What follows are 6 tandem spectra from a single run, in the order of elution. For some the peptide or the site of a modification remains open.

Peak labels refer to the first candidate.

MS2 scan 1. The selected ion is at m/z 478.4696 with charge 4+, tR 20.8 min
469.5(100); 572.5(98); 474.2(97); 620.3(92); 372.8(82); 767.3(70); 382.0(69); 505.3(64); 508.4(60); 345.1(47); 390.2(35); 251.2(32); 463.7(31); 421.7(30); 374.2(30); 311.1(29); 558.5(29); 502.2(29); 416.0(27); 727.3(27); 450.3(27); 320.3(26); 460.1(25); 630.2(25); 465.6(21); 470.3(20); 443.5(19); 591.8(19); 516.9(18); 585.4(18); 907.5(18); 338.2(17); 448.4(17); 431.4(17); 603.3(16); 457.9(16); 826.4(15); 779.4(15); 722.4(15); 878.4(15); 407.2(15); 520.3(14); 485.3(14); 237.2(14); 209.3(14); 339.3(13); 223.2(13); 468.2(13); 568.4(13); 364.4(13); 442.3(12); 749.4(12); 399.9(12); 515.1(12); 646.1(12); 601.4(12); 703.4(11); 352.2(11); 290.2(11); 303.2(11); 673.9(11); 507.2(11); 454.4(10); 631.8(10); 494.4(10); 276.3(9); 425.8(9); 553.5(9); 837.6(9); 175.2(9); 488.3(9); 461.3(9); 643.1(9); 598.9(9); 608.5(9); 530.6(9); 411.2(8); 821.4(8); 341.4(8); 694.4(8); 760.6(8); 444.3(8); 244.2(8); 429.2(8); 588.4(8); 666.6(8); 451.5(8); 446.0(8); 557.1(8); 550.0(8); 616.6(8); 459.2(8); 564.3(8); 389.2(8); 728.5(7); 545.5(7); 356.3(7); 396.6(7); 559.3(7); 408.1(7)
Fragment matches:
  469.5 b12+++
  572.5 b10++
  620.3 y5+
  767.3 y6+
  382.0 b10+++
  505.3 y4+
  508.4 b9++
  390.2 y3+
  237.2 b2+
  209.3 a2+
  568.4 b5+
  646.1 b11++
  703.4 b12++
  352.2 b3+
  276.3 y2+
  837.6 y14++
  175.2 y1+
  821.4 b7+
  545.5 y9++
Peptide call: HVDTDRPHGQFDDNTR as its M+1 isotope, probability 0.99
Calculated monoisotopic mass: 1908.8463 Da

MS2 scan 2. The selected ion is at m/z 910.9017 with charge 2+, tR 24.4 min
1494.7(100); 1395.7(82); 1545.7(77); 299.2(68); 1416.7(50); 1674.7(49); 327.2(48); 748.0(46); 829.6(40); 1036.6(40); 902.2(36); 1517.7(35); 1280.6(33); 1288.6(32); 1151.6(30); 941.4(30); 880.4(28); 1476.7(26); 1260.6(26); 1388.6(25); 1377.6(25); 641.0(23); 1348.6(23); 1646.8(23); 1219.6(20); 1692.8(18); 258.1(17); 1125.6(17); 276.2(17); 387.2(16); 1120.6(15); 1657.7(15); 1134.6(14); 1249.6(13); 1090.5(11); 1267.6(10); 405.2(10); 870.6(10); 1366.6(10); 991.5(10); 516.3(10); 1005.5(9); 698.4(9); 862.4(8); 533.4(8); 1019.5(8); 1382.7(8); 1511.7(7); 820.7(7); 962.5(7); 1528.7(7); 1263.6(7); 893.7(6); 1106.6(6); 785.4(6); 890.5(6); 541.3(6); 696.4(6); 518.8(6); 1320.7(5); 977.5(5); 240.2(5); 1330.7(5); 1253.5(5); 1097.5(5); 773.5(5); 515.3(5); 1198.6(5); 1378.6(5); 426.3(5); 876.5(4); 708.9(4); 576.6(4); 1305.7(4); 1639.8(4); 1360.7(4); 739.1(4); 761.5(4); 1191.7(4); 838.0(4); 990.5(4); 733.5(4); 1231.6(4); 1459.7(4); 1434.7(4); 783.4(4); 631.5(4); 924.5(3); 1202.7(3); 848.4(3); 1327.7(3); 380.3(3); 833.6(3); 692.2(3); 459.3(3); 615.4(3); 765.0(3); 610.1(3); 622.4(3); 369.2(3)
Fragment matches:
  1494.7 y12+
  1395.7 y11+
  1545.7 b12+
  299.2 a2+
  1416.7 b11+
  1674.7 b13+
  327.2 b2+
  748.0 y12++
  829.6 y13++
  1036.6 y8+
  902.2 p-H2O++
  1280.6 y10+
  1288.6 b10+
  1151.6 y9+
  941.4 b7+
  880.4 y7+
  1476.7 y12-H2O+
  1260.6 a10+
  1388.6 a11+
  1377.6 y11-H2O+
  641.0 y10++
  1646.8 a13+
  258.1 y2-H2O+
  1125.6 b9+
  276.2 y2+
  387.2 y3-H2O+
  1657.7 y13+
  1134.6 y9-NH3+
  405.2 y3+
  516.3 y4-NH3+
  698.4 y11++
  862.4 y7-H2O+
  533.4 y4+
  1019.5 y8-NH3+
  1528.7 b12-NH3+
  1263.6 y10-NH3+
  785.4 b6+
  541.3 b4+
  696.4 y5+
  518.8 y8++
  1097.5 a9+
  515.3 y4-H2O+
  426.3 b3+
  1639.8 y13-H2O+
  783.4 y6+
  924.5 b7-NH3+
Peptide call: YYVDEDRPSYQQ[+0.9840]EK, probability 0.99
Calculated monoisotopic mass: 1819.7901 Da

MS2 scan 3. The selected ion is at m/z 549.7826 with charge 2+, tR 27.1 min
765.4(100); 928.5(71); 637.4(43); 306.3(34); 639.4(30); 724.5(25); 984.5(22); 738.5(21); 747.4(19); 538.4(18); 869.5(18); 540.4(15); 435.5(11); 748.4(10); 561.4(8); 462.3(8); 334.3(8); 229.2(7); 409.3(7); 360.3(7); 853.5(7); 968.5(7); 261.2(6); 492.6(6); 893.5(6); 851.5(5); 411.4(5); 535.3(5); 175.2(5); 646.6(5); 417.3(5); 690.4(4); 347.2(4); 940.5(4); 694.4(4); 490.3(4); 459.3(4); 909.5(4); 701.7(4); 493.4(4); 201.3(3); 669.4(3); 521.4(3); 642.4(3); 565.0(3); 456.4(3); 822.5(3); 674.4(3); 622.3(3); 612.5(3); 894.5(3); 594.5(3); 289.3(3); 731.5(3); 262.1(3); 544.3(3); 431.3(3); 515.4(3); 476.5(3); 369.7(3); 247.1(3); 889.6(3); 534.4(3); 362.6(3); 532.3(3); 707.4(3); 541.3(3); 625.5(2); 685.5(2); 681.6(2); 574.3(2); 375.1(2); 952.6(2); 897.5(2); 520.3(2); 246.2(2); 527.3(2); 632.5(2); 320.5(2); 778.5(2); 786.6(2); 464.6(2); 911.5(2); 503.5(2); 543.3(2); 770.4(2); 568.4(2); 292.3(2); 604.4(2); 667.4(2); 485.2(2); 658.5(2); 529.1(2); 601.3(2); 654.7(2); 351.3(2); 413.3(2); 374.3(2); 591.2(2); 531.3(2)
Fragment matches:
  765.4 y6+
  928.5 y7+
  637.4 y5+
  306.3 a2+
  747.4 y6-H2O+
  538.4 y4+
  561.4 b4+
  462.3 b3+
  334.3 b2+
  229.2 y2-NH3+
  409.3 y3+
  853.5 b6+
  175.2 y1+
  690.4 b5+
  521.4 y4-NH3+
  544.3 b4-NH3+
  520.3 y4-H2O+
  246.2 y2+
  911.5 y7-NH3+
  543.3 b4-H2O+
Peptide call: [+57.0215]-LYQVEYAR, probability 0.45; else [+57.0215]-IYQVEYAR, probability 0.45
I/L variants: identical fragment masses.

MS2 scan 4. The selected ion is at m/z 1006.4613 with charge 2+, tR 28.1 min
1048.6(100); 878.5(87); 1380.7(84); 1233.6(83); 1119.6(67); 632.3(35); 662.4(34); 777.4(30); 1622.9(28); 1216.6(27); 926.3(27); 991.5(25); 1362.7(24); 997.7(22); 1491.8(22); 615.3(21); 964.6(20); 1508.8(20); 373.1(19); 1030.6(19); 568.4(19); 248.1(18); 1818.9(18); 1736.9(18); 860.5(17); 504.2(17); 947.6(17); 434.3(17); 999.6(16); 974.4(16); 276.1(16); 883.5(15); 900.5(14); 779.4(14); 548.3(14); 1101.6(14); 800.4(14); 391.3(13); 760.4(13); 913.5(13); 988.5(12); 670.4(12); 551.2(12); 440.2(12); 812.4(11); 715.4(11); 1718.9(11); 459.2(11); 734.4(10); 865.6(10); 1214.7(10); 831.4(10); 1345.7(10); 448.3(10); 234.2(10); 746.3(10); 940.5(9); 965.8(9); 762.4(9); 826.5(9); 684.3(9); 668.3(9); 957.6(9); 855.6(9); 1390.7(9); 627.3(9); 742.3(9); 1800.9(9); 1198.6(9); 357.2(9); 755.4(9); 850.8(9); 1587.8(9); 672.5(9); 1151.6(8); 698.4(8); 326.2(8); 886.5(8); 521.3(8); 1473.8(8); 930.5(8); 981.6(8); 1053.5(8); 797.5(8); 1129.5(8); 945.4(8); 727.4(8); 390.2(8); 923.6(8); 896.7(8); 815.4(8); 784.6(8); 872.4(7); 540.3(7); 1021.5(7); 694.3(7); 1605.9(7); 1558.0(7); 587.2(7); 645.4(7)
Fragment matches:
  1048.6 y10+
  878.5 y8+
  1380.7 y13+
  1233.6 y12+
  1119.6 y11+
  632.3 b5+
  662.4 y6+
  777.4 y7+
  1622.9 y15+
  1216.6 y12-NH3+
  991.5 y9+
  1362.7 y13-H2O+
  997.7 p-H2O++
  615.3 b5-NH3+
  964.6 b8+
  1508.8 y14+
  373.1 b3-NH3+
  248.1 a2+
  1736.9 y16+
  504.2 b4+
  434.3 y4+
  276.1 b2+
  779.4 b6+
  548.3 y5+
  1101.6 y11-H2O+
  760.4 y7-NH3+
  1718.9 y16-H2O+
  234.2 y2+
  965.8 b8+ isotope
  762.4 b6-NH3+
  390.2 b3+
  1021.5 b9+
  1605.9 y15-NH3+
  645.4 y6-NH3+
Peptide call: [+57.0215]-M[+15.9949]ANNQFNAGITDNNSLSK, probability 0.55

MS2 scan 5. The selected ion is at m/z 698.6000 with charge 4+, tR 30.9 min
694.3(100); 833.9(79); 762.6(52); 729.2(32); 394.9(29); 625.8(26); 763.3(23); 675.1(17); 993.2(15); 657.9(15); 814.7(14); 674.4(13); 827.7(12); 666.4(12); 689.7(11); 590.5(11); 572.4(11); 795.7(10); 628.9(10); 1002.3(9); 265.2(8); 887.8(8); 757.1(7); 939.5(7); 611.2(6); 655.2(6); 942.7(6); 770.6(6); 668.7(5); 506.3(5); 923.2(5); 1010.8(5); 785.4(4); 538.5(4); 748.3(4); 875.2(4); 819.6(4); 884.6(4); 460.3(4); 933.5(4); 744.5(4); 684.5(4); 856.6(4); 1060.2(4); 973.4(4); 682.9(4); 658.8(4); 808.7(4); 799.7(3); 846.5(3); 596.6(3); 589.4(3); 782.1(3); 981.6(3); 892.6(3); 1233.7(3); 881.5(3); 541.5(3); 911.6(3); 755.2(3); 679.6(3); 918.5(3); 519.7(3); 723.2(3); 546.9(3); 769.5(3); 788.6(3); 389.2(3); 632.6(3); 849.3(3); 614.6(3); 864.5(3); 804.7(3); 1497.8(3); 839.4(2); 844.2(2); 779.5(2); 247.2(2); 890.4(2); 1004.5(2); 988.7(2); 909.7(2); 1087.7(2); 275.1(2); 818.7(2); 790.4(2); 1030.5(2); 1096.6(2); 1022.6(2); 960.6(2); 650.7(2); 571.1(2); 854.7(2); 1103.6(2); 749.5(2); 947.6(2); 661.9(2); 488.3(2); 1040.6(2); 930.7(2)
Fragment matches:
  694.3 p-H2O++++
  833.9 y23+++
  762.6 y20+++
  729.2 y19+++
  394.9 y7++
  675.1 y6+
  993.2 b18-H2O++
  814.7 y22+++
  666.4 b12++
  590.5 y16+++
  795.7 y21+++
  628.9 y17+++
  1002.3 b18++ or y18-H2O++
  265.2 a2+
  942.7 y17++
  506.3 b5+
  788.6 y7+
  275.1 b2-H2O+
Peptide call: EYGGVTYHDVLPLRDTADLGERGTR as its M+1 isotope, probability 0.99
Calculated monoisotopic mass: 2789.3733 Da

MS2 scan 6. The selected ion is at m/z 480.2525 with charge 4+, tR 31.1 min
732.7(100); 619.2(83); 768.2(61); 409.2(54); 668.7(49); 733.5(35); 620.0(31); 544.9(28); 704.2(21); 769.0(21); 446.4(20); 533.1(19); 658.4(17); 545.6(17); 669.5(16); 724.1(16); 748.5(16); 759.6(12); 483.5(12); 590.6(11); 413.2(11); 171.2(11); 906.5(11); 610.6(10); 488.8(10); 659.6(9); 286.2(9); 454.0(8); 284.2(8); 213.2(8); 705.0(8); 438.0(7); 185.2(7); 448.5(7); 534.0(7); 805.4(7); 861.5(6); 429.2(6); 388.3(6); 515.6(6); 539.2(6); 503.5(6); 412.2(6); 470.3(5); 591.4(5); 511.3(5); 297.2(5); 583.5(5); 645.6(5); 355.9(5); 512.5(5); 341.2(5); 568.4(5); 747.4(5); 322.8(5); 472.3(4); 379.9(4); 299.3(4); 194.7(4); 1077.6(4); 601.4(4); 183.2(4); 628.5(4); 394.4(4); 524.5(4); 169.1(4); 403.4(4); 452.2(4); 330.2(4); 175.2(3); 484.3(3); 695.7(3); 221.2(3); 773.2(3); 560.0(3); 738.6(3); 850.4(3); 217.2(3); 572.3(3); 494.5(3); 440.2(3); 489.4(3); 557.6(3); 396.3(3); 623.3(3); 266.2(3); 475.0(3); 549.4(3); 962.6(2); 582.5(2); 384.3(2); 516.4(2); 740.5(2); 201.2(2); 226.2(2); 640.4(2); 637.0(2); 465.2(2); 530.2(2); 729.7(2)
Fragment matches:
  732.7 y15++
  619.2 y12++
  768.2 y16++
  668.7 y13++
  704.2 y14++
  446.4 y13+++
  533.1 y10++
  724.1 y15-H2O++
  759.6 y16-H2O++
  590.6 y11++
  413.2 y12+++
  171.2 b2+
  610.6 y12-H2O++ or y19-H2O+++
  286.2 b3+
  388.3 y3+
  511.3 b6+
  175.2 y1+
Peptide call: AVDPAGAVGDVAHLAAN[+0.9840]GRR, probability 0.95
Calculated monoisotopic mass: 1916.9817 Da

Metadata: The sample: run type: fraction series; organism: Candidatus Nanohaloarchaeum antarcticus with Halorubrum lacusprofundi (enrichment co-culture); material: cells (whole cell protein extract); extract: SDS-PAGE gel slice, in-gel trypsin digest; fraction: gel slice below 52 kDa. Enzyme used for proteolysis: trypsin. Which instrument? Orbitrap Fusion Lumos. Fragment m/z values are accurate only to about 0.5.